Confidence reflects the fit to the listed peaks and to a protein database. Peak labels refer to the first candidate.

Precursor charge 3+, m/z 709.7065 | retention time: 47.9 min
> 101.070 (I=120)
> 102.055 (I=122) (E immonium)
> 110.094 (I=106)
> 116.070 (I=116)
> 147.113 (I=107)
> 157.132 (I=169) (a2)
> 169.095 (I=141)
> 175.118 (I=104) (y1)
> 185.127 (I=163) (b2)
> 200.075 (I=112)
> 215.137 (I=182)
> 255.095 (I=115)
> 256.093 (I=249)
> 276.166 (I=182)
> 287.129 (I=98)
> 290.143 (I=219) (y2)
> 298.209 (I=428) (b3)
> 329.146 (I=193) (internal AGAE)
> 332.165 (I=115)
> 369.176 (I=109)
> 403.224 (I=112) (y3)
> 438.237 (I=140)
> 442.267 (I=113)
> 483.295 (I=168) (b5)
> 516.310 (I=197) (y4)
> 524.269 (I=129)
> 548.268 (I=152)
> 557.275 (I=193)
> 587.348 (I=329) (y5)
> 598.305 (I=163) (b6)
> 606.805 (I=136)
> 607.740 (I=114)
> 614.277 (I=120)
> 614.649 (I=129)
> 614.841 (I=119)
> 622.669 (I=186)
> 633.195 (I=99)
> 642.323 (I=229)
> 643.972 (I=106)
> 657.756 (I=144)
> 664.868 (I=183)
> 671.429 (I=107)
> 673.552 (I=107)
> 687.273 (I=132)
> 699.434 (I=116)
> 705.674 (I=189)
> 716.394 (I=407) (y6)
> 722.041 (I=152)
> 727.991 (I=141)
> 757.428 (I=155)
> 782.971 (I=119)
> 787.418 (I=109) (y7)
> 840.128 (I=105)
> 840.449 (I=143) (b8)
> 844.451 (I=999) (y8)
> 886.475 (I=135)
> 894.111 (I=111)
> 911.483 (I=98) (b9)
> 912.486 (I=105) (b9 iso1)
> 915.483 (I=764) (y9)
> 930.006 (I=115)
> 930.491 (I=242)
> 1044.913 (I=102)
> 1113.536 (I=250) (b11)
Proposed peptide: ALINADELASDVAGAEALLDR - probable
Modified residues: none
Theoretical neutral mass: 2126.0855 Da
Explained intensity: 46%
Source protein: Spectrin alpha chain, non-erythrocytic 1 (SPTAN1, Q13813)
Protein positions: 382-402
Observed mass: 2126.098 Da

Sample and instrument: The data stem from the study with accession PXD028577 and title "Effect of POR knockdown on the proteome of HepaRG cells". Organism(s): Homo sapiens. Proteomic effects of CRISPR/Cas9-mediated POR knockdown in the human hepatic cell line HepaRG were studied. Two independent POR knockdown lines were compared with a vector control line using label-free LC-MS/MS, with three biological replicates each. The sample: strain: HepaRG; material: differentiated HepaRG cells; genotype: vector control. Proteolytic enzyme: trypsin. Instrument for these spectra: 6550 iFunnel Q-TOF LC/MS.